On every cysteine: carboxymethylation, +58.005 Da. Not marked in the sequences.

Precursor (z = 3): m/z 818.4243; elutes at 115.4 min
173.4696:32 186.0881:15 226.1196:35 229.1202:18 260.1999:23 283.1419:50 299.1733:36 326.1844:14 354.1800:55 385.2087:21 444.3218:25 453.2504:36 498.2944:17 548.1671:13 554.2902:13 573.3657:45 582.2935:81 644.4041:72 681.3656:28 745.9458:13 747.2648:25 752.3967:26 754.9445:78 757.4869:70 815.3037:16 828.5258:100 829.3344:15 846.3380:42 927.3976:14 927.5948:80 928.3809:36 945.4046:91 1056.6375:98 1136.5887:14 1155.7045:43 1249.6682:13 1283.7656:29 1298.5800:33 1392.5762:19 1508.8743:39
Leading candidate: NAIDDGCVVPGAGAVEVALAEALIK (0.99)
PTMs: only the fixed ones
Molecular formula: C106H177N27O37S
Calculated mass: 2452.2519 Da
Explained intensity: 79%
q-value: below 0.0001
From protein: T-complex protein 1 subunit zeta (Cct6a, P80317)
Species: Mus musculus
Neutral mass: 2452.251 Da
Fragment ions:
173.4696 32 none
186.0881 15 b2
226.1196 35 int(PGA)
229.1202 18 int(ID)
260.1999 23 y2
283.1419 50 int(PGAG)
299.1733 36 b3
326.1844 14 none
354.1800 55 int(PGAGA)
385.2087 21 int(ALAE)
444.3218 25 y4
453.2504 36 int(PGAGAV)
498.2944 17 none
548.1671 13 none
554.2902 13 none
573.3657 45 y5
582.2935 81 none
644.4041 72 y6
681.3656 28 none
745.9458 13 none
747.2648 25 b7
752.3967 26 none
754.9445 78 y16^2
757.4869 70 y7
815.3037 16 none
828.5258 100 y8
829.3344 15 none
846.3380 42 b8
927.3976 14 b9-H2O
927.5948 80 y9
928.3809 36 b9-NH3
945.4046 91 b9
1056.6375 98 y10
1136.5887 14 none
1155.7045 43 y11
1249.6682 13 none
1283.7656 29 y13
1298.5800 33 b14
1392.5762 19 none
1508.8743 39 y16

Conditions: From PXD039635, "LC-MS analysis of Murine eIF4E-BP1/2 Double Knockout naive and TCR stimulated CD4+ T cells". The sample was sourced from Mus musculus. Recorded for this sample: material: CD4+ T cells. enzyme=trypsin. Instrument: Orbitrap Fusion.